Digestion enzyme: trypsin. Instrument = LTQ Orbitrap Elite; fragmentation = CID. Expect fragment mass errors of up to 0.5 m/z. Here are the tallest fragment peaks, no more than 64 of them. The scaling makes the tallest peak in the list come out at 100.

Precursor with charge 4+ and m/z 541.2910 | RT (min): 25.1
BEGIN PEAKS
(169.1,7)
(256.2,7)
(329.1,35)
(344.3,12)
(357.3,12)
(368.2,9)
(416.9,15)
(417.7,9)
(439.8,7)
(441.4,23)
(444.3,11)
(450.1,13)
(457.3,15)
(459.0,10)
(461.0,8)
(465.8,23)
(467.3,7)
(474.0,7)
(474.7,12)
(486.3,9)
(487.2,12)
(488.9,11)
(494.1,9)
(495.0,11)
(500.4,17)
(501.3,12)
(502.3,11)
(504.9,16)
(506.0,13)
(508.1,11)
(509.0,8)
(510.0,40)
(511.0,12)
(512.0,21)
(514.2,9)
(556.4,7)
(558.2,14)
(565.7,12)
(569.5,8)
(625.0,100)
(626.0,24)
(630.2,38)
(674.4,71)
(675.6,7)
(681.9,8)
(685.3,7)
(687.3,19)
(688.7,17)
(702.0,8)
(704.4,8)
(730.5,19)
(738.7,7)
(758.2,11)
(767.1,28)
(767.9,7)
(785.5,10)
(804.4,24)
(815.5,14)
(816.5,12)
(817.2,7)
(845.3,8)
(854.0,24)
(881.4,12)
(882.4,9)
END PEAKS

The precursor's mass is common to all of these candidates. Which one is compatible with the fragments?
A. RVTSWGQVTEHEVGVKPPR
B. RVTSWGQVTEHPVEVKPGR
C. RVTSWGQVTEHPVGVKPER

Candidate B, RVTSWGQVTEHPVEVKPGR.

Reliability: 0.99
Peak annotations: 329.1 y3 +PGR | 457.3 y4 +K | 556.4 y5 +V | 685.3 y6 +E | 881.4 y8 +PV | 441.4 y8++ | 510.0 y9++ +H | 625.0 y11++ +TE | 674.4 y12++ +V | 738.7 y13++ +Q | 767.1 y14++ +G | 256.2 b2 +RV | 357.3 b3 +T | 444.3 b4 +S | 630.2 b5 +W | 687.3 b6 +G | 344.3 b6++ | 815.5 b7 +Q | 569.5 b15+++